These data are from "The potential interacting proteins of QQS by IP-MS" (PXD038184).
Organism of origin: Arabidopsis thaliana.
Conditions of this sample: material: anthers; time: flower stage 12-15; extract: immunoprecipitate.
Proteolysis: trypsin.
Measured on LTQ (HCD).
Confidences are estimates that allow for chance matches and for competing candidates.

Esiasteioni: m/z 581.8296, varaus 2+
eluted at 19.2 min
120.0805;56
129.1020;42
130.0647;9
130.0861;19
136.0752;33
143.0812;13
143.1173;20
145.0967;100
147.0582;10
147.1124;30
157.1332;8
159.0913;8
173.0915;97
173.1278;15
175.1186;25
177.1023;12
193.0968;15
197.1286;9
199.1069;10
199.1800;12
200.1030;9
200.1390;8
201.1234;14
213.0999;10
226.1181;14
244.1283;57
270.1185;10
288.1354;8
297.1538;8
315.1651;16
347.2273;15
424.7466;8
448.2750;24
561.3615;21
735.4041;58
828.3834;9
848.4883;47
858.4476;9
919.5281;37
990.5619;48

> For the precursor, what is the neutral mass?
Applying (m/z − 1.00728) × 2 yields 1161.645 Da.

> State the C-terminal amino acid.
Residue: lysine (K).

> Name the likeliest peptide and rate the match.
TAAALC(+71.04)LTTVK (90%)

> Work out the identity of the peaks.
129.10: y1-H2O, 130.09: y1-NH3, 143.08: int AA, 145.10: a2, 147.11: y1, 173.09: b2, 173.13: int TV-CO, 201.12: int TV, 226.12: b3-H2O, 244.13: b3, 288.14: int LC(+71.04), 297.15: b4-H2O, 315.17: b4, 347.23: y3, 424.75: y7++, 448.28: y4, 561.36: y5, 735.40: y6, 848.49: y7, 919.53: y8, 990.56: y9

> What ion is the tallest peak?
Identity of m/z 145.0967: a2 - the first 2 residues (TA), charge 1+, minus CO.